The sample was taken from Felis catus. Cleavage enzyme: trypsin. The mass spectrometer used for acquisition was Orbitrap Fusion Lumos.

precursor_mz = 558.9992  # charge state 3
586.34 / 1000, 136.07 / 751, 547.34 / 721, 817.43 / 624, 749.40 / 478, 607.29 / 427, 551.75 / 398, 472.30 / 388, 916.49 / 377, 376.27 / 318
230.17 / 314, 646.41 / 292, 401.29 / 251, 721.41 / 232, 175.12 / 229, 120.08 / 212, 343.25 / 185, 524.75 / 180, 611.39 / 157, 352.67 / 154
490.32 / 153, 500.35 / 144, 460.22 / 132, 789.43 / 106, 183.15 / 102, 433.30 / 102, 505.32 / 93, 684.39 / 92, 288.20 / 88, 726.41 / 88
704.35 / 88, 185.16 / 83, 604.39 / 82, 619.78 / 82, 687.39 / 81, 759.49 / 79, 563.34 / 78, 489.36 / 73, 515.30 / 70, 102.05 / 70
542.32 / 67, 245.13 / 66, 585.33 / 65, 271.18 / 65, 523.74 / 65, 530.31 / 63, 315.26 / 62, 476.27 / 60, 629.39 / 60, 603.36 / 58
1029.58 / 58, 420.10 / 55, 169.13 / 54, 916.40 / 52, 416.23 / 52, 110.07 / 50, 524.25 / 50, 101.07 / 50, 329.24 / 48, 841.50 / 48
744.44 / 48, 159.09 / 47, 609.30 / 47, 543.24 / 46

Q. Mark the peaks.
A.
y1 +K[TMT6plex]: 376.27
y2 +N: 490.32
y3 +G: 547.34
y4 +V: 646.41
y5 +L: 759.49
b2 +[TMT6plex]-DD: 460.22
b3 +F: 607.29
b4 +P: 704.35
b5 +I: 817.43
b6 +V: 916.49
b7 +L: 1029.58
y3-NH3: 530.31
a5: 789.43
imm F: 120.08
whole tag: 230.17

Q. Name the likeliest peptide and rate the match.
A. [TMT6plex]-DDFPIVLVGNK[TMT6plex] (very strong)

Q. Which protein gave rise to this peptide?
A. RAS related (RRAS, A0ABI7ZNF5), residues 133 to 143.

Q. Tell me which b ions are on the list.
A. b2, b3, b4, b5, b6 and b7.

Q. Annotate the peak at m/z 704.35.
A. m/z 704.35 corresponds to b4, i.e. the first 4 residues (DDFP), charge 1+.

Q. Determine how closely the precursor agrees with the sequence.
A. The calculated value is m/z 558.9992, and the resulting error is 0.0 ppm.